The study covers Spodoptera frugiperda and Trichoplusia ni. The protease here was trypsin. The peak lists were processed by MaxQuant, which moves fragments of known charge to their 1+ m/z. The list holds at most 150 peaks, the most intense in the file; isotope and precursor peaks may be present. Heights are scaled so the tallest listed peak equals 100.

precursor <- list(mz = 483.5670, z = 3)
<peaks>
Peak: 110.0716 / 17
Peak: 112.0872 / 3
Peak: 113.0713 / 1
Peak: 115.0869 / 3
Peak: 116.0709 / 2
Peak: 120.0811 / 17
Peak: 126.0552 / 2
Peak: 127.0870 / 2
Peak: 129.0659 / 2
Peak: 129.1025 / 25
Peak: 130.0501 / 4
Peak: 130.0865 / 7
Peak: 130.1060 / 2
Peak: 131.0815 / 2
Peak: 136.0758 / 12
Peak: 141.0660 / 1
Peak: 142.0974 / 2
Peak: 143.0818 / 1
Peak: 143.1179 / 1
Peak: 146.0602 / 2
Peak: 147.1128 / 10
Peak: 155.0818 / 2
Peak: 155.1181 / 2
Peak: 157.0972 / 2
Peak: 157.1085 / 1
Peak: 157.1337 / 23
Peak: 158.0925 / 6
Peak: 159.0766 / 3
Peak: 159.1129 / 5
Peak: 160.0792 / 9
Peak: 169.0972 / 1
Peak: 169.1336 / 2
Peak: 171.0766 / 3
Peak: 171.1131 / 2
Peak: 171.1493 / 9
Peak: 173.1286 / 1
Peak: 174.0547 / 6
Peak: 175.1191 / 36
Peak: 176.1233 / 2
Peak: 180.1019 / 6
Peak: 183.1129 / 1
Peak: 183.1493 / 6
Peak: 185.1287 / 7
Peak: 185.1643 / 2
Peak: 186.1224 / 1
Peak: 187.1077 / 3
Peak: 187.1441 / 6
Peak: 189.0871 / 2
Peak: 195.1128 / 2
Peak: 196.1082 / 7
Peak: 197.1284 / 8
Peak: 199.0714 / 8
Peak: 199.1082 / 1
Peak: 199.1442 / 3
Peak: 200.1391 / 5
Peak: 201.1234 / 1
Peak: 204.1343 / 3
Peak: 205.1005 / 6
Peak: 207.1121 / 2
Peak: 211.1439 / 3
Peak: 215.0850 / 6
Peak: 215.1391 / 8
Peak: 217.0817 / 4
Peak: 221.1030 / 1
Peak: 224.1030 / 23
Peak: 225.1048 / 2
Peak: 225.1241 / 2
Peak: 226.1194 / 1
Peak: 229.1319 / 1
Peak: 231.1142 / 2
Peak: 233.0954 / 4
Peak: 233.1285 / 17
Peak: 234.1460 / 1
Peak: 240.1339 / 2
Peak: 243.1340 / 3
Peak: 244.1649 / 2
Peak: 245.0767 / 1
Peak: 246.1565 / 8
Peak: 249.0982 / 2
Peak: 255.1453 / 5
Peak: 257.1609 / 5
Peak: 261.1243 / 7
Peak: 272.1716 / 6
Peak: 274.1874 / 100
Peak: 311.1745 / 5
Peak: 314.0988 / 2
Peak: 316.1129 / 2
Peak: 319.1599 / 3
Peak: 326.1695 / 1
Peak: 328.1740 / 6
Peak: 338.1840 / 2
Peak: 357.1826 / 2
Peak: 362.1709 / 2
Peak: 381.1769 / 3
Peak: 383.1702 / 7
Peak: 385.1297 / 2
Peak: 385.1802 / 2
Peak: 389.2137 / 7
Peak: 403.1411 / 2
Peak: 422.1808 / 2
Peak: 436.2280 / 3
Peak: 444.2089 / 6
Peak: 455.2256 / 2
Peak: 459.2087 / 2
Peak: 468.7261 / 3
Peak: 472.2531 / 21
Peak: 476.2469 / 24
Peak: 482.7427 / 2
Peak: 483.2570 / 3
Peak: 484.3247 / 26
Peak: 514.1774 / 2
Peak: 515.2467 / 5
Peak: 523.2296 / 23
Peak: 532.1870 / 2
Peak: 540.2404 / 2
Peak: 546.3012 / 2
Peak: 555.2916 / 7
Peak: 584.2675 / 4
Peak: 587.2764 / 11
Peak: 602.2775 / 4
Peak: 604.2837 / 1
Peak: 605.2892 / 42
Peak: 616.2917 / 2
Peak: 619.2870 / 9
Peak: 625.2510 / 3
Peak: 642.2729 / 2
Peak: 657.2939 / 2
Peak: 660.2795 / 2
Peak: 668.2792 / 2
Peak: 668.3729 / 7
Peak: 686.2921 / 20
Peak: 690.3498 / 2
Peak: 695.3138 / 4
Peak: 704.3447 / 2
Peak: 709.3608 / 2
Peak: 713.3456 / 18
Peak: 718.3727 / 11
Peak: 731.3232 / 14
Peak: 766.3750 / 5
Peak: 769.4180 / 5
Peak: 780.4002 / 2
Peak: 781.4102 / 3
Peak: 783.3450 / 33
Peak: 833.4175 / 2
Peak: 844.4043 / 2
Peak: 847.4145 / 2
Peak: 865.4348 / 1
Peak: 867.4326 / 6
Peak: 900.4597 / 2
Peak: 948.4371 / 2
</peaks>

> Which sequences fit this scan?
AKEDASEIESDVR
Conf.: 0.99
Runners-up: n/a

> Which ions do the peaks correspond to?
274.1874: y2; 605.2892: y5; 175.1191: y1; 476.2469: y4; 731.3232: b7; 718.3727: y6; 587.2764: y5-H2O; 389.2137: y3; 158.0925: y1-NH3; 444.2089: b4; 257.1609: y2-NH3; 515.2467: b5; 200.1391: b2; 311.1745: b3-H2O; 584.2675: b6-H2O; 602.2775: b6; 112.0872: imm R-NH3; 844.4043: b8; 316.1129: int. EDA; 195.1128: y3(2+); 459.2087: int. SEIE; 847.4145: y7; 176.1233: y1 13C; 183.1129: b2-NH3; 157.1085: y1-H2O

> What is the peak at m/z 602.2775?
That's b6 at m/z 602.2775, in other words the first 6 residues (AKEDAS), charge 1+.

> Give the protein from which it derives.
Structural maintenance of chromosomes protein (SFRICE_007152, A0A2H1V4J8, Spodoptera frugiperda), residues 866 to 878; number of other genes with the same peptide: 1.

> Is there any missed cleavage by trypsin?
The peptide has 1, after K2.